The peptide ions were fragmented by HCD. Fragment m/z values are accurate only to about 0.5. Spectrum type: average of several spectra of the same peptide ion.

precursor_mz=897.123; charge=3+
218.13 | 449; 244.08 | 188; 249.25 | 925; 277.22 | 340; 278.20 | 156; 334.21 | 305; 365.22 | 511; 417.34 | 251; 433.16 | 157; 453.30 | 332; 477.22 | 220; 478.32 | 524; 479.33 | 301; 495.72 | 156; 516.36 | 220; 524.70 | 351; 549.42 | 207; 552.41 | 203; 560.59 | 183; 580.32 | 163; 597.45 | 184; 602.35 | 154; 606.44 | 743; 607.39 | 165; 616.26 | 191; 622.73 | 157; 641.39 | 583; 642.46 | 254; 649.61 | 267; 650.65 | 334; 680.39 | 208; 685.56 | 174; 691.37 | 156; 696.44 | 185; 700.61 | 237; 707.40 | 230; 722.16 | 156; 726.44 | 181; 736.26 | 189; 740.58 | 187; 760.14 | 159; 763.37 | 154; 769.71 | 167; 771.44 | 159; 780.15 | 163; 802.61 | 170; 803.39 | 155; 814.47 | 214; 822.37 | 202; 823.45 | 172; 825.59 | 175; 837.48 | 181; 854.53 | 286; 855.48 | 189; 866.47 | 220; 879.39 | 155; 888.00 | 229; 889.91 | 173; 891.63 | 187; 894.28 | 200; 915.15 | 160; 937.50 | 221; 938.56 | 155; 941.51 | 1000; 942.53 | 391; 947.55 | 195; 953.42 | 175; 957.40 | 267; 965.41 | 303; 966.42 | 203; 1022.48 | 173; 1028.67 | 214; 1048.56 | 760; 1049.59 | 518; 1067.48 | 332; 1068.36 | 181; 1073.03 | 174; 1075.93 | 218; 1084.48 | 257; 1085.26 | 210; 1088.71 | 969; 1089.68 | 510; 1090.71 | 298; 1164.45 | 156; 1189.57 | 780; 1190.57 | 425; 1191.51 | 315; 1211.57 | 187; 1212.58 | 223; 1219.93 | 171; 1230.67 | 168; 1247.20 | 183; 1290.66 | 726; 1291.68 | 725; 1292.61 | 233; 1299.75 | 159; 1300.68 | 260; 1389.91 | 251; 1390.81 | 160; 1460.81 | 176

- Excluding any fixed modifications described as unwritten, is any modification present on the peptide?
  Nope.

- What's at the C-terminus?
  Lysine (K)

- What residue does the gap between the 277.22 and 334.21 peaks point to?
  The spacing comes out at 56.99. That corresponds to glycine (G), residue mass 57.02.

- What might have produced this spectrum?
  * YLGFVQDAATYAVTTFSNVYLFAK, confident

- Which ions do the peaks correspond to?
  y(2)	218.13
y(3)	365.22
y(4)	478.32
y(5)	641.39
y(6)	740.58
y(7)	854.53
y(8)	941.51
y(9)	1088.71
y(10)	1189.57
y(11)	1290.66
y(13)	1460.81
b(2)	277.22
b(3)	334.21
b(5)	580.32
b(9)	965.41
b(12)	1300.68
b(12)²⁺	650.65
b(13)²⁺	700.61
y(7)-NH3	837.48
b(10)-H2O	1048.56
b(11)-H2O	1211.57
b(11)-NH3	1212.58
a(2)	249.25
a(6)	680.39
a(9)	937.50
b(6)-NH3 or b(13)-H2O²⁺	691.37
y(5) 13C	642.46
y(7) 13C	855.48
y(8) 13C	942.53
b(9) 13C	966.42
b(10)-H2O 13C	1049.59
y(9) 13C	1089.68
y(10) 13C	1190.57
y(11) 13C	1291.68

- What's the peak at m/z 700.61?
  Peak at m/z 700.61, assigned b(13)²⁺: the first 13 residues (YLGFVQDAATYAV), charge 2+.

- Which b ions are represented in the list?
  b2, b3, b5, b9, b12 and b13.